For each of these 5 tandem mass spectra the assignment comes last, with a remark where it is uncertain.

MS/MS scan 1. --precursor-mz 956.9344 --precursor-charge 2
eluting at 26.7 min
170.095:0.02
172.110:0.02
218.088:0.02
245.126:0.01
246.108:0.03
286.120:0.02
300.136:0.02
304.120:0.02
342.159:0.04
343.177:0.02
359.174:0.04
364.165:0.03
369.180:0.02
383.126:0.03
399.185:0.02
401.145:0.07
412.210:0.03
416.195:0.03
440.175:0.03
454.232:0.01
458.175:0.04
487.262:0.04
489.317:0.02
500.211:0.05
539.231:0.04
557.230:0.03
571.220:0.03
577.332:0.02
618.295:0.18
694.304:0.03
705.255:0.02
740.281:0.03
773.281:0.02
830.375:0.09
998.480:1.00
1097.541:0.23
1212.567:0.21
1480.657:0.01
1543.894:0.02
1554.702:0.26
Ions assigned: y_5 at 487.26 | y_8 at 830.38 | y_10 at 998.48 | y_11 at 1097.54 | y_12 at 1212.57 | y_16 at 1554.70 | b_3 at 359.17 | b_4 at 416.20 | y_15-NH3 at 1480.66 | PGM internal at 286.12 | PGMD internal at 401.15
Possible identities:
1) NMLGPGMDVPAPDMGTGPR - highly likely
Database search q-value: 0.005

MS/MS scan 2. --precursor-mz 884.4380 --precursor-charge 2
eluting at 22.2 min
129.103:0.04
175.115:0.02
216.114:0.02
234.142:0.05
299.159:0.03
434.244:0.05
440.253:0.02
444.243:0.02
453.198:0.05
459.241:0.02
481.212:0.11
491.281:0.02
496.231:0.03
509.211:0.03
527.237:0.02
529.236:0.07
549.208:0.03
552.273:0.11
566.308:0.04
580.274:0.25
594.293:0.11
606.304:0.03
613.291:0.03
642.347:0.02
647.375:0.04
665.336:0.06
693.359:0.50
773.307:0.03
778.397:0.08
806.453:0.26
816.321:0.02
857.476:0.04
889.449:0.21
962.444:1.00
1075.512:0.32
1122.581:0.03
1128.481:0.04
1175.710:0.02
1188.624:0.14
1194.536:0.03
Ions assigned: y_2 at 234.14 | y_10 at 962.44 | y_11 at 1075.51 | y_12 at 1188.62 | b_5 at 580.27 | b_6 at 693.36 | b_7 at 806.45 | y_1-H2O at 129.10
Possible identities:
1) VIDDHLLPSAASDAESK - highly likely
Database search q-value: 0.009

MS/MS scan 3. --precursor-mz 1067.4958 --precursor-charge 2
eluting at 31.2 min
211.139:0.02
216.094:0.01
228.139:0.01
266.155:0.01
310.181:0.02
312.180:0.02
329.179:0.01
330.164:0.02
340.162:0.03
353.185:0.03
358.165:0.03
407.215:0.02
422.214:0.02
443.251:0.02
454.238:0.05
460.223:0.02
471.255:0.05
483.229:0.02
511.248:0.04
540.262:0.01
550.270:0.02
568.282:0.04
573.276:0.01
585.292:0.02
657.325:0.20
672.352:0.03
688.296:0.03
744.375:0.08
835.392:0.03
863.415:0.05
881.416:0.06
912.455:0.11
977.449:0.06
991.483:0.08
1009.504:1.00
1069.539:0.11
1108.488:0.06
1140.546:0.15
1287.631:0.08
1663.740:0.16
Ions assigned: y_2 at 310.18 | y_5 at 657.33 | y_8 at 912.46 | y_9 at 1009.50 | y_10 at 1140.55 | y_11 at 1287.63 | y_15 at 1663.74 | b_4 at 358.17 | b_5 at 471.26 | b_7 at 585.29 | y_9-H2O at 991.48 | b_4-H2O at 340.16 | b_5-NH3 at 454.24 | b_6-NH3 at 511.25 | b_7-NH3 at 568.28 | b_10-NH3 at 977.45 | b_11-NH3 at 1108.49 | PPAS internal at 353.19
Possible identities:
1) AATNLGGFDFMPPASP[+15.9949]AYYK - highly likely

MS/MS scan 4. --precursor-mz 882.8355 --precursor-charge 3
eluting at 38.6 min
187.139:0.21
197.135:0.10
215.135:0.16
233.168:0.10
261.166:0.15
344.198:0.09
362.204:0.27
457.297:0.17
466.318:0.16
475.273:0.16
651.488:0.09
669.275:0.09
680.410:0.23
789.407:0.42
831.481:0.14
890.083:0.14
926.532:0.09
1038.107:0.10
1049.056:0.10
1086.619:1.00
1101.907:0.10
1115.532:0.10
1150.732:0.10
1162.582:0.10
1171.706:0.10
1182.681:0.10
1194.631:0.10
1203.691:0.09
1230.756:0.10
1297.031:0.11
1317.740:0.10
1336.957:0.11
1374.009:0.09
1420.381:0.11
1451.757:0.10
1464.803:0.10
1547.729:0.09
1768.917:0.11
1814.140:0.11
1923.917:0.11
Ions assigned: y_9 at 926.53 | y_20++ at 1038.11 | y_21++ at 1086.62 | b_2 at 215.14 | b_3 at 362.20 | b_3-H2O at 344.20
Possible identities:
1) TIFLPVVGLVDPAELRPADLIGVNK - about even

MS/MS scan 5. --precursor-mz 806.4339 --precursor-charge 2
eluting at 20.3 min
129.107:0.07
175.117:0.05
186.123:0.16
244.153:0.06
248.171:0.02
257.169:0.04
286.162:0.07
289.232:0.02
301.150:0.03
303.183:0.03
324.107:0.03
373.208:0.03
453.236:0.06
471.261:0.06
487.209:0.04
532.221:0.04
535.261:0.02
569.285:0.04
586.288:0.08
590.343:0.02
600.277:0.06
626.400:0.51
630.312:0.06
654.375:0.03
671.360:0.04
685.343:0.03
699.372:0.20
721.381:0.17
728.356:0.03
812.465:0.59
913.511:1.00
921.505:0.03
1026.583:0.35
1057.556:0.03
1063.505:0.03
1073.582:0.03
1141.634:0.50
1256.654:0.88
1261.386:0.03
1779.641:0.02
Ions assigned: y_1 at 175.12 | y_2 at 303.18 | y_5 at 626.40 | y_7 at 812.47 | y_8 at 913.51 | y_9 at 1026.58 | y_10 at 1141.63 | y_11 at 1256.65 | y_13++ at 721.38 | b_5 at 471.26 | b_6 at 586.29 | b_7 at 699.37 | GK internal at 186.12 | GKD internal at 301.15
Possible identities:
1) VAGKDDITGEPLIQR - almost certain
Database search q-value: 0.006

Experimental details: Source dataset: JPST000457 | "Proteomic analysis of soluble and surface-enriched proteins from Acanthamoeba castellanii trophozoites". Digestion enzyme: trypsin.